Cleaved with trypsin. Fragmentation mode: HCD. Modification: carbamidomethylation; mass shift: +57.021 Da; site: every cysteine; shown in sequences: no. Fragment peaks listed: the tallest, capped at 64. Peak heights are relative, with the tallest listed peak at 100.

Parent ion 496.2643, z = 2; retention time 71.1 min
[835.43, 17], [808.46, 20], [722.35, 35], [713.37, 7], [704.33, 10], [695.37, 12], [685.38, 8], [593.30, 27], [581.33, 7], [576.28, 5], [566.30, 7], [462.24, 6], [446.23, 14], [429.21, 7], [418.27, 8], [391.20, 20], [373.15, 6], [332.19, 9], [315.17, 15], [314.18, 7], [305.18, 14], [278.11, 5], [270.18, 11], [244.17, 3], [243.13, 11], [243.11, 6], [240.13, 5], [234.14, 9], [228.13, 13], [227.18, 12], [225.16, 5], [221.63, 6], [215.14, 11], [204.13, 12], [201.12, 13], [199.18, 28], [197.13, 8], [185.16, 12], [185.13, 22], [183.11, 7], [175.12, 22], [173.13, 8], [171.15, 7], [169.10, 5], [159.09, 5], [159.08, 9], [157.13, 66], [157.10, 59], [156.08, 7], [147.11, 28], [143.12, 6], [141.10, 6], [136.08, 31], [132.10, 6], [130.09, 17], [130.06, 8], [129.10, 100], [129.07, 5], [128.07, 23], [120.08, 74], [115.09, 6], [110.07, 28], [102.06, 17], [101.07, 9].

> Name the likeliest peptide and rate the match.
(carb)-LLEFNQGK (0.99)

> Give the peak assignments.
y1 +K (147.11), y2 +G (204.13), y3 +Q (332.19), y4 +N (446.23), y5 +F (593.30), y6 +E (722.35), y7 +L (835.43), b1 +(carb)-L (157.10), b2 +L (270.18), y1-17 (130.09), y3-18 (314.18), y3-17 (315.17), y4-17 (429.21), y5-17 (576.28), y6-18 (704.33), a1 (129.10), LE-28 internal (215.14), NQ internal (243.11), LE internal (243.13), immonium Q (101.07), immonium E (102.06), immonium F (120.08)

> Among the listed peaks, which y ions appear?
y1, y2, y3, y4, y5, y6 and y7.

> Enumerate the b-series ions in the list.
b1 and b2.

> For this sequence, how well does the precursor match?
The theoretical m/z is 496.2640, which gives an error of +0.6 ppm.